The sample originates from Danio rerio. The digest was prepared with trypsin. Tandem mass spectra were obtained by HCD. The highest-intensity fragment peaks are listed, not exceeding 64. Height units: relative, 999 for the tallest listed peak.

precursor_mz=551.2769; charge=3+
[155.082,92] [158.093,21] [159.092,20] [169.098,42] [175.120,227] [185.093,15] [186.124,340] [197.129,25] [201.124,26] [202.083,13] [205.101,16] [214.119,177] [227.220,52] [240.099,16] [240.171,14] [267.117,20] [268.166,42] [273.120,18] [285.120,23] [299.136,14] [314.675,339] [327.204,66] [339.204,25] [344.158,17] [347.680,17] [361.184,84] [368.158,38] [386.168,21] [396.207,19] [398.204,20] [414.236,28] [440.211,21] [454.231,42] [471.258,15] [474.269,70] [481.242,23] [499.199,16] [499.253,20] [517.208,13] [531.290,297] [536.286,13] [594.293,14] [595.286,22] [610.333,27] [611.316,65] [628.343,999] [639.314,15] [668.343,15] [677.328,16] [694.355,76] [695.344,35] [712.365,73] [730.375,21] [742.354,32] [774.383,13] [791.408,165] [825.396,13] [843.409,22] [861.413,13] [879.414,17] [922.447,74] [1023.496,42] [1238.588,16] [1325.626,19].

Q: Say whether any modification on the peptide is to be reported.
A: No.

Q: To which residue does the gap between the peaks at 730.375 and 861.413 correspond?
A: Measured gap 131.038 versus residue mass 131.040: a match to methionine (M).

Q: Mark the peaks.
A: internal PG = 155.082, y(1)-NH3 = 158.093, y(1) = 175.120, a(2) = 186.124, internal LS = 201.124, internal SGG = 202.083, b(2) = 214.119, internal PGI = 268.166, y(2)-NH3 = 273.120, y(6)^2 = 314.675, b(3) = 327.204, internal PGIA = 339.204, y(3)-NH3 = 344.158, y(3) = 361.184, y(7)^2 = 396.207, b(4) = 414.236, b(5)-NH3 = 454.231, b(5) = 471.258, y(4) = 474.269, y(5) = 531.290, y(6)-H2O = 610.333, b(7)-H2O = 611.316, y(6) = 628.343, b(8)-H2O = 712.365, b(8) = 730.375, y(7)-NH3 = 774.383, y(7) = 791.408, b(9)-H2O = 843.409, b(9) = 861.413, y(8) = 922.447, y(9) = 1023.496, y(12) = 1238.588, y(13) = 1325.626

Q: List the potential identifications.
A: NVLSGGTTMYPGIADR [99%]

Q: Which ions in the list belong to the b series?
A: b2, b3, b4, b5, b8 and b9.